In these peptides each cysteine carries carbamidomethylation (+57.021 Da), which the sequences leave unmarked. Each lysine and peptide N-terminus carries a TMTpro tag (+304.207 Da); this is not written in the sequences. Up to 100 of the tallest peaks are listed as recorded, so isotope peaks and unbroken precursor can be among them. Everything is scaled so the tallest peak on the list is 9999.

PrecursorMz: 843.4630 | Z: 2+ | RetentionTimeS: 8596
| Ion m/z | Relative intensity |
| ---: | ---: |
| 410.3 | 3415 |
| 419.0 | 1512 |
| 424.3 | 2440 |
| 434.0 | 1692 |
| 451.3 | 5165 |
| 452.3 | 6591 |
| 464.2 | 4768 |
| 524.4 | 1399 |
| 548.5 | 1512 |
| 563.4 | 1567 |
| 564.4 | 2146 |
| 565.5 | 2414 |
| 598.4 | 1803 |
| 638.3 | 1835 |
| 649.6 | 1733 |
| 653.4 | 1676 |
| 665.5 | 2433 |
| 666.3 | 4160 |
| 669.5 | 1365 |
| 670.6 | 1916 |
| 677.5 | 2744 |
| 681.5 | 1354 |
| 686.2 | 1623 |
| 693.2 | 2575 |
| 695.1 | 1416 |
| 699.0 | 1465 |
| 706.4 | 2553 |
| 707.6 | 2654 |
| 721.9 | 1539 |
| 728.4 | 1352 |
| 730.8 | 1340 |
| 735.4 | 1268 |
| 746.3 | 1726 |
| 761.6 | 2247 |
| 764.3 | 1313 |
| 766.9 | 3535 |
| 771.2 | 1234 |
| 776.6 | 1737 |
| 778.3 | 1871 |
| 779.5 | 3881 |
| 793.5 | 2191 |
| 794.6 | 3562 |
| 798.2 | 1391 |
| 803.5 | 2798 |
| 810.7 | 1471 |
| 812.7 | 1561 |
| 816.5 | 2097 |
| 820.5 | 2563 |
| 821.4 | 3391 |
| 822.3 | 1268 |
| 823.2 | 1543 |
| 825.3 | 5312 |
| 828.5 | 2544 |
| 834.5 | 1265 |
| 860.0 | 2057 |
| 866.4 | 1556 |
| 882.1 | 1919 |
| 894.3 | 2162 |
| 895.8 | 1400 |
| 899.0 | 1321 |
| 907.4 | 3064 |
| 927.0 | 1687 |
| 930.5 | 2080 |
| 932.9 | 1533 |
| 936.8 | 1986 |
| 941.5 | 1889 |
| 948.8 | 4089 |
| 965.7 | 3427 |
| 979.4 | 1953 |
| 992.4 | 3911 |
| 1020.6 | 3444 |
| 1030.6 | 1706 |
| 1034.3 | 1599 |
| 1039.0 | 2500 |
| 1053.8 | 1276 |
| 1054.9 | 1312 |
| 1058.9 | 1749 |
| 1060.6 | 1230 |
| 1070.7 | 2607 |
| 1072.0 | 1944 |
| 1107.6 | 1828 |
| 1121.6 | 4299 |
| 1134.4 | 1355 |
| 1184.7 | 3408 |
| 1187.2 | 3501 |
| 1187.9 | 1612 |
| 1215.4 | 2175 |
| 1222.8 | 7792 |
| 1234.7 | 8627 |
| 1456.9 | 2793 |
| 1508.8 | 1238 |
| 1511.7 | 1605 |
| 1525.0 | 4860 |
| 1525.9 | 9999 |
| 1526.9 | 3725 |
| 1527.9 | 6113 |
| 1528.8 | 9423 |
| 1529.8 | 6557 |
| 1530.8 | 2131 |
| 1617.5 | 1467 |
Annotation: 424.3 a1, 452.3 b1, 464.2 y4, 565.5 b2, 666.3 b3, 761.6 b4-H2O, 779.5 b4, 820.5 y7, 834.5 precursor-H2O++, 866.4 b5, 907.4 y8, 1020.6 y9, 1121.6 y10, 1222.8 b8, 1234.7 y11, 1511.7 b11
Plausible peptides:
1) FLTLSLQDMASR	99%
Modifications: only the fixed ones | Mass error: -1.7 ppm | Cleavages seen: 7 of 11 | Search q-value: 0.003 | Protein's organism: Homo sapiens | Specificity: one end was not made by the enzyme | Order not shown by the fragments: L6-D8, M9-S11

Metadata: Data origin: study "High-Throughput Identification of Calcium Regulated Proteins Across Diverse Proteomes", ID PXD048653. Derived from Homo sapiens. Recorded for this sample: strain: HEK293T; material: cell lysate, soluble fraction after heating; treatment: thermal gradient 42-62 °C (PISA); fraction: 3. Protease used: trypsin. Peptides were fragmented with CID and the spectra were recorded on Orbitrap Eclipse. The fragment scans are low resolution (about ±0.5 m/z).